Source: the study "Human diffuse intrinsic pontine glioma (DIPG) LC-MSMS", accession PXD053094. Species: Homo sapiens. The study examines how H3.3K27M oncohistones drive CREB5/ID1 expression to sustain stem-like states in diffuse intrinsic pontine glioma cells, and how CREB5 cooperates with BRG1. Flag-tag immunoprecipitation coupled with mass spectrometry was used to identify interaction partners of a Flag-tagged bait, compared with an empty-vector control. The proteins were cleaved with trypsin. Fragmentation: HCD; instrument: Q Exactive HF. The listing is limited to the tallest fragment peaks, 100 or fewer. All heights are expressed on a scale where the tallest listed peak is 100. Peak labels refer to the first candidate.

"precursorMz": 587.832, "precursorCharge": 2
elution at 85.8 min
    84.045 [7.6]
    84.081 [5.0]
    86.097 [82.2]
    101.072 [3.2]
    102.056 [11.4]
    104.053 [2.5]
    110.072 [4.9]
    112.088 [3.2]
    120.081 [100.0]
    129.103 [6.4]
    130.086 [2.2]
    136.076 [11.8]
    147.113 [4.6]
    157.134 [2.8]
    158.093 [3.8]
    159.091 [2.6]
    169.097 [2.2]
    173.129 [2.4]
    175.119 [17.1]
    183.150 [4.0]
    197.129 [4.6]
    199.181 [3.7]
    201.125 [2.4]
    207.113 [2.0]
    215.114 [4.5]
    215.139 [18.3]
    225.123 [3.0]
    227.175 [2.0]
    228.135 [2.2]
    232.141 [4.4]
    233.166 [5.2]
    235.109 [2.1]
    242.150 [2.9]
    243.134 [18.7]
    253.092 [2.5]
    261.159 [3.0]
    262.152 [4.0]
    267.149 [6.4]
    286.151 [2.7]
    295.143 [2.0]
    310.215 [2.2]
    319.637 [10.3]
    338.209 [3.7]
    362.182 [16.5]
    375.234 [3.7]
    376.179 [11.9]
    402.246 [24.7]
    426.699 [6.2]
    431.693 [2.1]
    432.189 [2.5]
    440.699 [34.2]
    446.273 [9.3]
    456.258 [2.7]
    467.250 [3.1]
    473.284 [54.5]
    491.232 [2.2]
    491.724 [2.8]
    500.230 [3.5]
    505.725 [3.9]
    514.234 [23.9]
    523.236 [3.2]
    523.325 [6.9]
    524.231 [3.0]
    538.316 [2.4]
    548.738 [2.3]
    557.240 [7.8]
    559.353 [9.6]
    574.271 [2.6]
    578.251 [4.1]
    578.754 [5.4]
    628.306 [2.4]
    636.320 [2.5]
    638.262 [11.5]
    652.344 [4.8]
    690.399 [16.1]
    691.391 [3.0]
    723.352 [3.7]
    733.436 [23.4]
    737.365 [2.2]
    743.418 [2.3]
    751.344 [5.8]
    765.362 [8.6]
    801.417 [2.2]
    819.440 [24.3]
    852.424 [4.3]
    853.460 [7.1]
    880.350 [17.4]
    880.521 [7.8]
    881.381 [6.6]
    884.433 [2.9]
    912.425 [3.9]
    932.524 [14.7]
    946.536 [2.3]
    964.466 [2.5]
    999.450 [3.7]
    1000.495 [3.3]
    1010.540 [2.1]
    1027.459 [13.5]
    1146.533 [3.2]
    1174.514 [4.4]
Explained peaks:
  84.05 imm E-H2O
  86.10 imm L/I
  102.06 a1
  104.05 imm M
  112.09 imm R-NH3
  158.09 y1-NH3
  175.12 y1
  215.14 a2
  225.12 b2-H2O
  243.13 b2
  262.15 y2
  338.21 b3-H2O
  375.23 y3
  446.27 y4
  467.25 b4-H2O
  559.35 y5
  690.40 y6
  819.44 y7
  932.52 y8
Sequence: ELIEMLAISR [very high]
Mods: none
Elemental formula: C51H91N13O16S
Calculated monoisotopic mass: 1173.6427 Da
Intensity explained: 30%
Bond coverage: 8 of 9
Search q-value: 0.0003
Precursor neutral mass: 1173.649 Da